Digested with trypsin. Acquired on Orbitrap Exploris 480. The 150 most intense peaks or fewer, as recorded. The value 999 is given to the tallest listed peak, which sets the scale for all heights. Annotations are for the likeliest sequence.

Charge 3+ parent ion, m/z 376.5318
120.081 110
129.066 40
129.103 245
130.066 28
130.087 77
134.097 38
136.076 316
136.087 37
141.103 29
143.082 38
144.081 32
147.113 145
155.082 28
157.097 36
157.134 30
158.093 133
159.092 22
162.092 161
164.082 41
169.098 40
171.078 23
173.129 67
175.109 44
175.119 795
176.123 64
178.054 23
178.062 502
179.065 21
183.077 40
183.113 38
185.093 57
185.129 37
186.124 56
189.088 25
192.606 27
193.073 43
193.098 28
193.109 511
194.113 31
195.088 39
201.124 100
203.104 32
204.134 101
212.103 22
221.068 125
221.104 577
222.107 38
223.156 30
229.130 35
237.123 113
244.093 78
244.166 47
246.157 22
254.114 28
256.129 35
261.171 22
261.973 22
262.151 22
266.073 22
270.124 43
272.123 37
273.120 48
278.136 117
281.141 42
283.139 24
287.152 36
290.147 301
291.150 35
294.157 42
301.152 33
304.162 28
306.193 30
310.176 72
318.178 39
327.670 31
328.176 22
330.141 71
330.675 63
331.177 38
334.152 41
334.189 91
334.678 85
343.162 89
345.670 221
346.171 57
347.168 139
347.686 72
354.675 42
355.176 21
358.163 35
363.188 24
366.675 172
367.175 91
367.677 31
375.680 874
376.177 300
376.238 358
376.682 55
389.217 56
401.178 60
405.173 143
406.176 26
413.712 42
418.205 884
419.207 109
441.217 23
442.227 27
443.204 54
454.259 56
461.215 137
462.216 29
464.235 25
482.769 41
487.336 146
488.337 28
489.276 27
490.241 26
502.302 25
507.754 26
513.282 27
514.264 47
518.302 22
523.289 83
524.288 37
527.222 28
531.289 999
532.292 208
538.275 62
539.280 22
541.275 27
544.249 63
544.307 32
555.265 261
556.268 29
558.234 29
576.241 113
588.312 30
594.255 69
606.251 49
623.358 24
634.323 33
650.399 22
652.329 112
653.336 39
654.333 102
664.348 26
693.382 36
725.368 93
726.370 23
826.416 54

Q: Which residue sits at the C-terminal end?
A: Residue: arginine (R).

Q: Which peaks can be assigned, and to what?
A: [(175.119, "y1"), (304.162, "y2"), (418.205, "y4"), (555.265, "y5"), (278.136, "y5++"), (654.333, "y6"), (327.670, "y6++"), (725.368, "y7"), (363.188, "y7++"), (826.416, "y8"), (413.712, "y8++"), (464.235, "y9++"), (507.754, "y10++"), (201.124, "b2"), (158.093, "y1-NH3"), (401.178, "y4-NH3"), (354.675, "y7-NH3++"), (183.113, "b2-H2O"), (173.129, "a2"), (244.093, "internal-GGE"), (294.157, "internal-VHG"), (176.123, "y1 isotope"), (355.176, "y7-NH3++ isotope"), (419.207, "y4 isotope"), (556.268, "y5 isotope"), (726.370, "y7 isotope")]

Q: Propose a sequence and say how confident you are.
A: LSTTAVHGGER
How sure: very strong, 99%

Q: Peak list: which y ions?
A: y1, y2, y4, y5, y6, y7, y8, y9 and y10.

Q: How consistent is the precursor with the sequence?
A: Theoretical m/z = 376.5316, thus error = +0.4 ppm.